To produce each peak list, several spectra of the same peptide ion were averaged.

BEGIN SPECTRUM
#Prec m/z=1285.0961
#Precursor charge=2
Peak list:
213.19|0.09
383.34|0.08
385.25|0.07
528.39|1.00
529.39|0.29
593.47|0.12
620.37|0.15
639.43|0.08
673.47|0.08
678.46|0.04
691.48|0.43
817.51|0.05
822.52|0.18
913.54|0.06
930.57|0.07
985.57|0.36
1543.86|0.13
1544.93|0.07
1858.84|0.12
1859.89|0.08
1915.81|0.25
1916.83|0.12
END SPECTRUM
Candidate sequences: {"GPDGNTIGPSMGNSWIYMYPNGLK": 0.60, "anything else": 0.40}
Explained peaks: y5 (528.39) | y5 M+1 (529.39) | y6-H2O (673.47) | y6 (691.48) | y7 (822.52) | y8 (985.57)

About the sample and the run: Sample from Zea mays. MS/MS fragmentation: HCD. Expect fragment mass errors of up to 0.5 m/z.